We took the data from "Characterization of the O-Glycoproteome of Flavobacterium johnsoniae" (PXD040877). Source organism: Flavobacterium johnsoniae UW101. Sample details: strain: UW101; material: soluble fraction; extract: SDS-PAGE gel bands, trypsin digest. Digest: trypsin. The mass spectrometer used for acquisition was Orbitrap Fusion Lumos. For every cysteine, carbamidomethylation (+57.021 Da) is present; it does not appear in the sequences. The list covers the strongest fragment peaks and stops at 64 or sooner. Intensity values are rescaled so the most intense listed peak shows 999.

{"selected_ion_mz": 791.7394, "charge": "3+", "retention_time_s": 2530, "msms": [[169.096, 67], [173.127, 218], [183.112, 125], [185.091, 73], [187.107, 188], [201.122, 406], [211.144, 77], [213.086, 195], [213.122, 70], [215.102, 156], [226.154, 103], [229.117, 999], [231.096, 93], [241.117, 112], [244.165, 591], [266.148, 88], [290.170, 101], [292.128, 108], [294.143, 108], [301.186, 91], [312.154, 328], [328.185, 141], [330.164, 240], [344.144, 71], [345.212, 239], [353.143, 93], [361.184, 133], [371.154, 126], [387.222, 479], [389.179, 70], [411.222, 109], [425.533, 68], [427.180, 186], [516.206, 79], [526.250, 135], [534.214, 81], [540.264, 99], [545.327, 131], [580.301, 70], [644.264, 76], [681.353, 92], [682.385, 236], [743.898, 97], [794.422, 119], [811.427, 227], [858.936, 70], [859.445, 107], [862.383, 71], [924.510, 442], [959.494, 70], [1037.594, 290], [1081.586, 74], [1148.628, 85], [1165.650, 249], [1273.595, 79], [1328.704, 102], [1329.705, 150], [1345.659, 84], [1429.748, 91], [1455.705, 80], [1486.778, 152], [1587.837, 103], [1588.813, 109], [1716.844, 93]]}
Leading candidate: IDVETVETGTYQILEHTVTPK [near certain]
Share of listed intensity explained: 64%
Taxon: Flavobacterium johnsoniae
Observed mass: 2372.196 Da
Termini: one end was not made by the enzyme
Assigned peaks: 187.107 is internal DV-CO, 201.122 is a2, 213.086 is internal ET-H2O, 215.102 is internal DV, 226.154 is y2-H2O, 229.117 is b2, 231.096 is internal ET, 244.165 is y2, 292.128 is internal YQ, 312.154 is internal VET-H2O, 328.185 is b3, 330.164 is internal VET, 344.144 is internal DVE, 345.212 is y3, 540.264 is b5-H2O, 545.327 is y5, 682.385 is y6, 743.898 is y13^2, 794.422 is y14^2, 811.427 is y7, 858.936 is y15^2, 859.445 is y15^2 iso1, 924.510 is y8, 1037.594 is y9, 1148.628 is y10-NH3, 1165.650 is y10, 1328.704 is y11, 1329.705 is y11 iso1, 1486.778 is y13, 1587.837 is y14